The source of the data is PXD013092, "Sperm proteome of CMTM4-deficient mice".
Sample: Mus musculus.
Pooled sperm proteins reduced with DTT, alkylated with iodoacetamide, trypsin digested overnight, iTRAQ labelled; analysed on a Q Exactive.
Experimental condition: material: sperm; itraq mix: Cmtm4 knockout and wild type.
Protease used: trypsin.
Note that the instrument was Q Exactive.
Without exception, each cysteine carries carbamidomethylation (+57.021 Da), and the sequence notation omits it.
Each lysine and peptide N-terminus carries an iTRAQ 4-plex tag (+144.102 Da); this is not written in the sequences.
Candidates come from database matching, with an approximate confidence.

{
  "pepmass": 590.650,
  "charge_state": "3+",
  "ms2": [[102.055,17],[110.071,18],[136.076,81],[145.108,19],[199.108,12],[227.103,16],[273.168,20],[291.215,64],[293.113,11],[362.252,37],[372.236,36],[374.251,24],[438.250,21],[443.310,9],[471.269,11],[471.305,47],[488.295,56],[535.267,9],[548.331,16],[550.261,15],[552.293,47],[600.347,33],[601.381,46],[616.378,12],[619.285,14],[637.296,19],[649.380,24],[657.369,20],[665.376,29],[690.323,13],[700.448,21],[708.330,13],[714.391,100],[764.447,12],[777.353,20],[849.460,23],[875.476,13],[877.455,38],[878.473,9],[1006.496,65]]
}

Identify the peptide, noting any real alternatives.
QVVEGGYEVLNM[+15.9949]K [high, 99%]

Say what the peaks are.
291.22 y1+, 438.25 y2+, 552.29 y3+, 665.38 y4+, 764.45 y5+, 273.17 b1+, 372.24 b2+, 471.31 b3+, 600.35 b4+, 657.37 b5+, 714.39 b6+, 877.46 b7+, 1006.50 b8+, 374.25 y2-CH4SO+, 488.30 y3-CH4SO+, 535.27 y3-NH3+, 601.38 y4-CH4SO+, 700.45 y5-CH4SO+, 875.48 y6-H2O+, 443.31 a3+, 849.46 a7+, 293.11 int YE, 102.06 imm E, 136.08 imm Y, 145.11 tag ion

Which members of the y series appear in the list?
y1, y2, y3, y4 and y5.

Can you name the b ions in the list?
b1, b2, b3, b4, b5, b6, b7 and b8.

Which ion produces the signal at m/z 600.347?
The m/z 600.347 peak is b4+, meaning the first 4 residues (QVVE), charge 1+.